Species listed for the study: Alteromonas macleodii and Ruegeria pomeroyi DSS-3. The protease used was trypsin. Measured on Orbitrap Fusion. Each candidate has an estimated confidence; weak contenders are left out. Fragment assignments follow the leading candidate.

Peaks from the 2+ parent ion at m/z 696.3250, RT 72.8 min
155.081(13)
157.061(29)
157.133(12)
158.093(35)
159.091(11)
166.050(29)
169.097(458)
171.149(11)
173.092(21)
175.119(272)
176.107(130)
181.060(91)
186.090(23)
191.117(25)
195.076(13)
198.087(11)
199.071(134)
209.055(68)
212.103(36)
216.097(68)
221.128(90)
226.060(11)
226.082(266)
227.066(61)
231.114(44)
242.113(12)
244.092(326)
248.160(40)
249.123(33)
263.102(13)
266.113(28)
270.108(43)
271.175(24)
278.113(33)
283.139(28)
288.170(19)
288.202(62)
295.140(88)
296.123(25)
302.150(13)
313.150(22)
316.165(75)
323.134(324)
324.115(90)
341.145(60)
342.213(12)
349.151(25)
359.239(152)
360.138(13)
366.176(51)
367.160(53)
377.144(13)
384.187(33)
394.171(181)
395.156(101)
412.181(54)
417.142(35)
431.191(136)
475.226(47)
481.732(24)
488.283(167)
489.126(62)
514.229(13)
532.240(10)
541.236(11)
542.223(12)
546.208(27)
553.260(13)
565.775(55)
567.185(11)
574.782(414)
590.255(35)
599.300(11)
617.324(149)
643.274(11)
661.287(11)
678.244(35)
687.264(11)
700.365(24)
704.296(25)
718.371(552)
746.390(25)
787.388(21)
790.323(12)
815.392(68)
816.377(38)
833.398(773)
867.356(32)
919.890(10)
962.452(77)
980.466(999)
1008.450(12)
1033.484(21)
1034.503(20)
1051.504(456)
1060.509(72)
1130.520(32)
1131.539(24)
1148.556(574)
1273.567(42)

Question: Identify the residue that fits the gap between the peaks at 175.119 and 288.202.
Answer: The peaks are 113.083 apart, matching leucine or isoleucine (L/I) with residue mass 113.084.

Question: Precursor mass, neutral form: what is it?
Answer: Neutral mass: 1390.635 Da; formula: (m/z − 1.00728) × 2.

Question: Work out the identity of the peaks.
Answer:
* 175.119 = y(1)
* 288.202 = y(2)
* 359.239 = y(3)
* 488.283 = y(4)
* 617.324 = y(5)
* 718.371 = y(6)
* 833.398 = y(7)
* 980.466 = y(8)
* 1051.504 = y(9)
* 1148.556 = y(10)
* 574.782 = y(10)++
* 244.092 = b(2)
* 341.145 = b(3)
* 412.181 = b(4)
* 158.093 = y(1)-NH3
* 271.175 = y(2)-NH3
* 342.213 = y(3)-NH3
* 700.365 = y(6)-H2O
* 815.392 = y(7)-H2O
* 816.377 = y(7)-NH3
* 962.452 = y(8)-H2O
* 481.732 = y(8)-H2O++
* 1033.484 = y(9)-H2O
* 1131.539 = y(10)-NH3
* 565.775 = y(10)-H2O++
* 226.082 = b(2)-H2O
* 227.066 = b(2)-NH3
* 323.134 = b(3)-H2O
* 324.115 = b(3)-NH3
* 394.171 = b(4)-H2O
* 395.156 = b(4)-NH3
* 541.236 = b(5)-H2O
* 542.223 = b(5)-NH3
* 216.097 = a(2)
* 313.150 = a(3)
* 384.187 = a(4)
* 169.097 = PA internal
* 212.103 = NP internal
* 263.102 = FD internal
* 283.139 = NPA internal
* 316.165 = PAF internal
* 360.138 = TEE internal
* 431.191 = PAFD internal
* 532.240 = PAFDT internal

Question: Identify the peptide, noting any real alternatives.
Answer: ENPAFDTEEAIR, 0.99